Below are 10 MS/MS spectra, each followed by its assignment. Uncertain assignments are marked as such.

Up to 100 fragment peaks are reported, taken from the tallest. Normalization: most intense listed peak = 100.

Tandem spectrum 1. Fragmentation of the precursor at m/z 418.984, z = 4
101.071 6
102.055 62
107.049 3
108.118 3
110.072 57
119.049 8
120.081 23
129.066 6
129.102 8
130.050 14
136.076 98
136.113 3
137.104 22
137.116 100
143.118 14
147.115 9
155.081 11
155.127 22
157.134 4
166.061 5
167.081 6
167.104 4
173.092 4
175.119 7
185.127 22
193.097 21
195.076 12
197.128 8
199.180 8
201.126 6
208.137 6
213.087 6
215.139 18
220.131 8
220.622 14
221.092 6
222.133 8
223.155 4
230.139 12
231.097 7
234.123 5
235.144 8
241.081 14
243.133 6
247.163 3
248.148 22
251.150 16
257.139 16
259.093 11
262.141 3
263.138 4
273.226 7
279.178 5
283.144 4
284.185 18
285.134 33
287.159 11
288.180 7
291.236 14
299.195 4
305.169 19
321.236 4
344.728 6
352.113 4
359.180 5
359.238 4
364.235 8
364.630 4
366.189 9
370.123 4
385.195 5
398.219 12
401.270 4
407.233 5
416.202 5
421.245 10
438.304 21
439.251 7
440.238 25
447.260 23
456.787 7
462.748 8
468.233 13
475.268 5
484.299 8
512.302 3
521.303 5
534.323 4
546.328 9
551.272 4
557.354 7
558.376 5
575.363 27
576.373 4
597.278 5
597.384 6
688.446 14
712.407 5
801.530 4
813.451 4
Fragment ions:
137.116 y1-18
136.076 Imm-Y
102.055 Imm-E
110.072 Imm-H
575.363 y4
120.081 Imm-F
248.148 b2-17
155.127 y1
438.304 y3
305.169 b3-17
688.446 y5
291.236 y2
468.233 b4-17
398.219 int. IHF
421.245 int. HFK(+8)
364.235 int. IIH
273.226 y2-18
456.787 y7-18^2+
557.354 y4-18
344.728 y5^2+
101.071 a1
243.133 b4^2+
521.303 y8-18^2+
597.278 b5-17
801.530 y6
401.270 y6^2+
247.163 b2-18
Candidates, best first:
1. QK(+8)GYEEEIIHFK(+8)K(+8) - confident, 99%
Modified residues: a heavy SILAC label on K2, a heavy SILAC label on K12 and a heavy SILAC label on K13; Calculated monoisotopic mass: 1671.9047 Da; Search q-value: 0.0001; Residues the ladder does not order: Q1-Y4

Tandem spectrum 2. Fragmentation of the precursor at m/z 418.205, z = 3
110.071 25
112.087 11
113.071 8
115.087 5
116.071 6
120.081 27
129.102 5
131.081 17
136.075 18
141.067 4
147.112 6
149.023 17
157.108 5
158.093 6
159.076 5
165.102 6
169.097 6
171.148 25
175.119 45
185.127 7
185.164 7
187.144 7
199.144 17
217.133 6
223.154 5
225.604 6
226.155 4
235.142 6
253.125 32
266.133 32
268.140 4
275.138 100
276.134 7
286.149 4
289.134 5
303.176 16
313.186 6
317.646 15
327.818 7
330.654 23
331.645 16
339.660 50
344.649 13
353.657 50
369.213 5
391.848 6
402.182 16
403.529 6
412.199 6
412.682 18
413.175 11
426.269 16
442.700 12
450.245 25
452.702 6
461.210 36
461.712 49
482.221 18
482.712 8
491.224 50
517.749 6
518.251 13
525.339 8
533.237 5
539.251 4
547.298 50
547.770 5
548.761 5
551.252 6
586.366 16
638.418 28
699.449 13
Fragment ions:
547.298 y4
491.224 y8^2+
175.119 y1
120.081 Imm-F
450.245 y3
482.221 y8-18^2+
131.081 a2
303.176 y2
442.700 y7^2+
112.087 Imm-R-17
482.712 y8-17^2+
327.818 y8^3+
412.199 precursor-18^3+
158.093 y1-17
369.213 b4
159.076 b2
157.108 y1-18
547.770 y9^2+
286.149 y2-17
539.251 y9-17^2+
141.067 b2-18
Candidates, best first:
1. GTLPAVEPFQR plus a calcium ion in place of two protons (+37.947 Da), site not determined - probable, 90%

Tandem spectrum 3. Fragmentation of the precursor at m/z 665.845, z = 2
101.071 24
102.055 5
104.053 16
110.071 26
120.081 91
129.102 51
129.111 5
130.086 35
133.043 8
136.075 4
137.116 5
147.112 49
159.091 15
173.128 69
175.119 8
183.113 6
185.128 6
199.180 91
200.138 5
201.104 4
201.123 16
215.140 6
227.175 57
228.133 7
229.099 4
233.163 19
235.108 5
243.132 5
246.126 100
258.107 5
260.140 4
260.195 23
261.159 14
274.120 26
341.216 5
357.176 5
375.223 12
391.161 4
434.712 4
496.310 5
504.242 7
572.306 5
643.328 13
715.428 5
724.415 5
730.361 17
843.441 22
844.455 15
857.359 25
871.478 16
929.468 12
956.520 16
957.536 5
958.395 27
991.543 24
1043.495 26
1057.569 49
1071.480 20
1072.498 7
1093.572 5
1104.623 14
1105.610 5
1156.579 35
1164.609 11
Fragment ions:
246.126 a2
120.081 Imm-F
129.102 y1-18
147.112 y1
1057.569 y8
130.086 y1-17
958.395 b7
1043.495 a8
274.120 b2
857.359 b6
260.195 y2
1071.480 b8
871.478 y7
159.091 Imm-W
133.043 a1
724.415 y6
Candidates, best first:
1. C(cam)IWFLDTLIK plus a sodium ion in place of a proton (+21.982 Da), site not determined - probable, 90%

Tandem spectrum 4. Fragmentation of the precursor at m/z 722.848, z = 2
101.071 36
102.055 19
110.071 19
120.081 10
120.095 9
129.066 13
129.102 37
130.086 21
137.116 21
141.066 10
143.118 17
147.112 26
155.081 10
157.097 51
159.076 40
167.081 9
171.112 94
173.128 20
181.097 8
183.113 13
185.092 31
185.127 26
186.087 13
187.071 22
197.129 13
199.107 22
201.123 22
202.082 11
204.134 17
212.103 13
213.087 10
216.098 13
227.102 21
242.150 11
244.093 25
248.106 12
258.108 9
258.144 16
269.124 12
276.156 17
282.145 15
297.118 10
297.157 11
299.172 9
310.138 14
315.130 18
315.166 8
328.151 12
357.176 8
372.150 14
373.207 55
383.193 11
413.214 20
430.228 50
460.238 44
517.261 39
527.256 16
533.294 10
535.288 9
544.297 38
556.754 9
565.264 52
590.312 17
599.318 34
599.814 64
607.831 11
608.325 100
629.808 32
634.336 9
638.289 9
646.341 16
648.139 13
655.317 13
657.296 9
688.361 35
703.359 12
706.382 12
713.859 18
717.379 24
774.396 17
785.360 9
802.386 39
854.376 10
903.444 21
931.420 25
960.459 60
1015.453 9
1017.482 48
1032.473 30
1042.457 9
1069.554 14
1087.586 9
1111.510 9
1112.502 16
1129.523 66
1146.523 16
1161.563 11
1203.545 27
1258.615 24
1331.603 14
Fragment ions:
1129.523 y9
565.264 y9^2+
802.386 y6
129.102 y1-18
101.071 Imm-Q
1032.473 y8
147.112 y1
931.420 y7
201.123 b2
130.086 y1-17
413.214 y3
173.128 a2
110.071 Imm-H
102.055 Imm-E
276.156 y2
258.144 y2-18
527.256 y4
1112.502 y9-17
310.138 int. PTE-18
655.317 y5
183.113 b2-18
328.151 int. PTE
297.157 b3-18
120.081 Imm-F
1111.510 y9-18
785.360 y6-17
638.289 y5-17
1015.453 y8-17
556.754 y9-17^2+
657.296 y11-17^2+
315.166 b3
Candidates, best first:
1. ISNPTEFQNHEK via the M+1 peak - likely, 80%

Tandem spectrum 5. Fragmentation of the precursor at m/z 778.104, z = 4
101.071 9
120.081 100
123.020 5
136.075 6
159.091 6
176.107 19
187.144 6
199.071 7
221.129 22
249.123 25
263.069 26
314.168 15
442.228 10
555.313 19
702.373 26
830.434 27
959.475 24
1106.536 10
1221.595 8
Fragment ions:
120.081 Imm-F
830.434 y6
263.069 int. M(ox)D
702.373 y5
249.123 b2
959.475 y7
221.129 a2
555.313 y4
314.168 y2
1106.536 y8
442.228 y3
101.071 Imm-Q
Candidates, best first:
1. FTLDC(cam)THPVEDGIM(ox)DAANFEQFLQER(+10) - probable, 85%
Modified residues: carbamidomethylation on C5, oxidation on M14 and a heavy SILAC label on R26; Calculated monoisotopic mass: 3108.3833 Da; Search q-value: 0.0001; Residues the ladder does not order: F1-T2, L3-N18, E25-R26

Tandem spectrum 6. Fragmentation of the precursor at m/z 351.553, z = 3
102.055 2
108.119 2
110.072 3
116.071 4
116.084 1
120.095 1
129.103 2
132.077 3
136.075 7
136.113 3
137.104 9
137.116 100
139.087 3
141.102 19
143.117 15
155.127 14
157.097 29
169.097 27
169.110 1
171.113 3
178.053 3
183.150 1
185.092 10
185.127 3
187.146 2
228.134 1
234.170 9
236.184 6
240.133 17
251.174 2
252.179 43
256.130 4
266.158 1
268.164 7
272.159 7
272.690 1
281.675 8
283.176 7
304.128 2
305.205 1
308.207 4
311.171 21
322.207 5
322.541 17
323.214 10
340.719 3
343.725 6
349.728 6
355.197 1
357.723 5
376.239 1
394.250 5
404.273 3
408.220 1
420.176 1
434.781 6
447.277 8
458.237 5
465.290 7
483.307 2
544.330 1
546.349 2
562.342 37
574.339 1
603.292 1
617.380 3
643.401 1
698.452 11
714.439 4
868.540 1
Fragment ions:
137.116 y1-18
252.179 y2
562.342 y6
157.097 a2
311.171 int. PAAA
240.133 int. PAA
322.541 y10^3+
155.127 y1
698.452 y7
185.092 b2
323.214 y3
234.170 y2-18
281.675 y6^2+
268.164 int. PAV
465.290 y5
434.781 y9^2+
349.728 y7^2+
394.250 y4
256.130 b3
404.273 int. PAVK(+8)
483.307 y10^2+
305.205 y3-18
376.239 y4-18
355.197 b4
408.220 int. PAAAP
228.134 a3
Candidates, best first:
1. SPAVK(+8)PAAAPK(+8) - confident, 99%
Modified residues: a heavy SILAC label on K5 and a heavy SILAC label on K11; Calculated monoisotopic mass: 1051.6361 Da; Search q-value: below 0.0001; Residues the ladder does not order: none

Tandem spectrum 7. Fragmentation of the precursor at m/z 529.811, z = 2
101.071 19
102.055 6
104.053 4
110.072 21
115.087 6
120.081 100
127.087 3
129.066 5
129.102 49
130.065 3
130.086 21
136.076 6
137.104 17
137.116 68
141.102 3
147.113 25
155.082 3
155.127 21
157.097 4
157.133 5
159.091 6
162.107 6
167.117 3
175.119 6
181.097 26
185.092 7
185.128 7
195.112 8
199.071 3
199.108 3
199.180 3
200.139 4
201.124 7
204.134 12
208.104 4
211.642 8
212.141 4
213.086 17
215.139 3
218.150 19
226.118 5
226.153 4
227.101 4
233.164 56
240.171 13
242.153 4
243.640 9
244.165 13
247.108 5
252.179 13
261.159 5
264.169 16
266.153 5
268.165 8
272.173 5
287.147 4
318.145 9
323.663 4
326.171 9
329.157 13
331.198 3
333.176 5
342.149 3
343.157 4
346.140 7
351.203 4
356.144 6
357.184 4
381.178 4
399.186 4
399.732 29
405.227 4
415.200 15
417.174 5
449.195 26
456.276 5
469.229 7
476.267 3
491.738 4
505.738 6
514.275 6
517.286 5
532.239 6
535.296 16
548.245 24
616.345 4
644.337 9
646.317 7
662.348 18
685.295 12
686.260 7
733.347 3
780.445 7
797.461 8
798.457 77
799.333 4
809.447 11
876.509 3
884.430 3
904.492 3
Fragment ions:
120.081 Imm-F
798.457 y7
137.116 y1-18
233.164 a2
399.732 y7^2+
155.127 y1
535.296 y5
644.337 int. PR(+10)PPGE
780.445 y7-18
102.055 Imm-E
456.276 y8^2+
261.159 b2
517.286 y5-18
381.178 int. PPGE
351.203 y6^2+
904.492 b8
Candidates, best first:
1. FLPR(+10)PPGEK(+8) - confident, 98%
Modified residues: a heavy SILAC label on R4 and a heavy SILAC label on K9; Calculated monoisotopic mass: 1057.6039 Da; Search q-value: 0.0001; Residues the ladder does not order: P5-E8

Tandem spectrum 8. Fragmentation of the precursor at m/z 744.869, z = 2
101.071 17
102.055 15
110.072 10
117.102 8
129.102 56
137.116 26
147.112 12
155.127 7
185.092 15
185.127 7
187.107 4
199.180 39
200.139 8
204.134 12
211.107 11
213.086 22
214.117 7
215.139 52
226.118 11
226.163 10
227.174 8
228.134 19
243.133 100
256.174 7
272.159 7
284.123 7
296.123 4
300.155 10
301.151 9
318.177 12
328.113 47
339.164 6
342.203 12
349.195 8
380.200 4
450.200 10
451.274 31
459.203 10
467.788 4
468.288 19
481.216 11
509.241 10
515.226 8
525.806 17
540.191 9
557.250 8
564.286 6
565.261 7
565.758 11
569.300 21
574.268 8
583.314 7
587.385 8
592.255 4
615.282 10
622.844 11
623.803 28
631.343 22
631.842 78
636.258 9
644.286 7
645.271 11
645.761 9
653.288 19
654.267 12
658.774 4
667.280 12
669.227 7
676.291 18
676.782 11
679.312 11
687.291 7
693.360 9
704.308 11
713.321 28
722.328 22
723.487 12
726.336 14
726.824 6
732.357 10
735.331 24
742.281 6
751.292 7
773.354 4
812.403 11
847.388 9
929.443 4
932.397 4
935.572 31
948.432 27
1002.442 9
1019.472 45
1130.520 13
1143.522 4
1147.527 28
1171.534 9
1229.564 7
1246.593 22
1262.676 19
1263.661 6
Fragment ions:
243.133 b2
215.139 a2
1019.472 y8
623.803 y10^2+
1147.527 y9
948.432 y7
1246.593 y10
101.071 Imm-Q
102.055 Imm-E
1130.520 y9-17
318.177 y2
204.134 y1
342.203 b3
565.758 y9-17^2+
679.312 y11-18^2+
732.357 y5
615.282 y10-17^2+
301.151 y2-17
1002.442 y8-17
847.388 y6
574.268 y9^2+
1229.564 y10-17
565.261 y9-18^2+
187.107 y1-17
Candidates, best first:
1. LEVQATDREENK(cam) - unlikely, 30%

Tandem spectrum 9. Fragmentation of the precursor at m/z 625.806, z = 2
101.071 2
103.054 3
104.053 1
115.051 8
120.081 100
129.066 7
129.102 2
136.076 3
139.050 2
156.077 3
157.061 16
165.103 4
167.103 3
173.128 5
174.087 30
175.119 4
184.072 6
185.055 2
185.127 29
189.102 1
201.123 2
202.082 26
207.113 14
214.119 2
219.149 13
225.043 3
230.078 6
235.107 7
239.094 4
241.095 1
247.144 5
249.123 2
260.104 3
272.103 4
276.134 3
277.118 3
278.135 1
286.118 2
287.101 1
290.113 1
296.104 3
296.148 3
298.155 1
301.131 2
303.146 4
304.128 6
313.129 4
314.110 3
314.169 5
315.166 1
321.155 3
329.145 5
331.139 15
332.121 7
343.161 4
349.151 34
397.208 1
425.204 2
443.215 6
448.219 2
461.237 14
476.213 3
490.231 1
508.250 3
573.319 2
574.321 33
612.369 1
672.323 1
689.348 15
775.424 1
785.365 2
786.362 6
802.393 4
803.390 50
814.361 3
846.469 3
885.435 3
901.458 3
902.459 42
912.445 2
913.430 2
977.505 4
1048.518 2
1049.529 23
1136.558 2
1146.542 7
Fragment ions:
120.081 Imm-F
174.087 a2
202.082 b2
1049.529 y8
184.072 b2-18
175.119 y1
185.055 b2-17
1136.558 y9
315.166 b3
Candidates, best first:
1. NSLADIFEE(cam)R - unlikely, 20%
2. NSLADIFE(cam)ER - unlikely, 20%
The site of the modification is ambiguous.

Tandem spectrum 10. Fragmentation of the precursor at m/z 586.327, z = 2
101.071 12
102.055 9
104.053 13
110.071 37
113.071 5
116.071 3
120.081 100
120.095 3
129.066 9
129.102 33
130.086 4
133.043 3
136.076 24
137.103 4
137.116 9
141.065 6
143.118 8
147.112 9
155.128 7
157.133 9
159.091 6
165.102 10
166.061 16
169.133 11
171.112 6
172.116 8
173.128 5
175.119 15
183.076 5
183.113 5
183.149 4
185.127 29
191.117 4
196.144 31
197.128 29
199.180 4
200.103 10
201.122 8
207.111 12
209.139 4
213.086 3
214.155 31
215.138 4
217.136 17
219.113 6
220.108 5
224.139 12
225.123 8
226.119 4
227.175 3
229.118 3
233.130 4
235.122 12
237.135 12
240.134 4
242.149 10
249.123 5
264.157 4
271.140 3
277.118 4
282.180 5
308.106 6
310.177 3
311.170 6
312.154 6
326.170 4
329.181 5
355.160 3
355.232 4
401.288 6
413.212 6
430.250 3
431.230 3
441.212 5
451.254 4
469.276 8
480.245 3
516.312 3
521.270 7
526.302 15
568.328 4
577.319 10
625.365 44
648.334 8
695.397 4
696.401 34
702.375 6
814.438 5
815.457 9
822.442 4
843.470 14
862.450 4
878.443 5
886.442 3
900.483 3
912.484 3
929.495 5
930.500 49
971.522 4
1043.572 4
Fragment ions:
120.081 Imm-F
930.500 y9
625.365 y6
696.401 y7
214.155 a2
185.127 y1
843.470 y8
224.139 b2-18
101.071 a1
242.149 b2
577.319 precursor-18^2+
225.123 b2-17
469.276 y4
311.170 b3-18
312.154 b3-17
329.181 b3
355.232 y3
271.140 int. GVN
912.484 y9-18
Candidates, best first:
1. QLSFAGVNGLR(+10) - confident, 99%
Modified residues: a heavy SILAC label on R11; Calculated monoisotopic mass: 1170.6385 Da; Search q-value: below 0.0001; Residues the ladder does not order: Q1-L2, G6-V7, G9-L10

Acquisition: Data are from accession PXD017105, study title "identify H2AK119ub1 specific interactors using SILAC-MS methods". Organism: Homo sapiens. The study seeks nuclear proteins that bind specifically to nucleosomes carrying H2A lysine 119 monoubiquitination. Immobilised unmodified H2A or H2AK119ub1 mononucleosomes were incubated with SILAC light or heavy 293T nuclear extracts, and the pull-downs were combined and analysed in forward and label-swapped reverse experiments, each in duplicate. Recorded for this sample: strain: HEK293T; material: nuclear extract pull-down; extract: mononucleosome pull-down, in-gel digest; bait: H2AK119ub1 mononucleosome and unmodified H2A mononucleosome mixed. Enzyme: trypsin. Spectra from Q Exactive, fragmentation method HCD.